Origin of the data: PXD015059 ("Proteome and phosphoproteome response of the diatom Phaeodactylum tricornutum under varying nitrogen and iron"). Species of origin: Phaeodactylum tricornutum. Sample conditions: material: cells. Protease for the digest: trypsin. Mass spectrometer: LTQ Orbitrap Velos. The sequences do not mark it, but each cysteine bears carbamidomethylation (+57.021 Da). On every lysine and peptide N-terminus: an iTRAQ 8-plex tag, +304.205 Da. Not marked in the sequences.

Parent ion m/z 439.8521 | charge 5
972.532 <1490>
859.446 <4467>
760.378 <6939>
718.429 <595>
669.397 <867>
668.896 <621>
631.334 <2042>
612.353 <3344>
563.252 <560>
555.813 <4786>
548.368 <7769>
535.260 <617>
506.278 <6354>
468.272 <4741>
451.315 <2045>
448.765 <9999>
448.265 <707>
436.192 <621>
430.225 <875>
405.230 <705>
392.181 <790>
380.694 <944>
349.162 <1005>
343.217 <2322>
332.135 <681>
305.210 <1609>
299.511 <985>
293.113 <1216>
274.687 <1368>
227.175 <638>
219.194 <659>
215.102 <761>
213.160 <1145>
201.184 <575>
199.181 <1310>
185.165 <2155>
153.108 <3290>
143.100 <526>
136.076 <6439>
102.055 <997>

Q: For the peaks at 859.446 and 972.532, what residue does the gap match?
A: The interval measures 113.086 and matches leucine or isoleucine (L/I), residue mass 113.084.

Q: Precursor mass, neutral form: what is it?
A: (m/z − 1.00728) × 5 = 2194.224 Da.

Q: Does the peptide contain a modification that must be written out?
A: None.

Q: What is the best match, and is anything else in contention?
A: YYEVILVDPNHPK
Confidence in the match: confident

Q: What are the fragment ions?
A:
- 451.32: y1
- 548.37: y2
- 274.69: y2^2
- 343.22: y3^2
- 448.77: y5^2
- 299.51: y5^3
- 506.28: y6^2
- 555.81: y7^2
- 612.35: y8^2
- 668.90: y9^2
- 718.43: y10^2
- 468.27: b1
- 631.33: b2
- 760.38: b3
- 859.45: b4
- 972.53: b5
- 185.17: internal-VI-CO
- 199.18: internal-IL-CO
- 213.16: internal-VI
- 215.10: internal-VD
- 227.18: internal-IL
- 293.11: internal-YE
- 349.16: internal-PNH
- 392.18: internal-YEV
- 102.06: immonium E
- 136.08: immonium Y
- 305.21: cleaved tag
- 669.40: y9^2 M+1

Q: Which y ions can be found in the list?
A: y1, y2, y3, y5, y6, y7, y8, y9 and y10.

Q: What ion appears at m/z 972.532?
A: m/z 972.532 is identified as b5, representing the first 5 residues (YYEVI), charge 1+.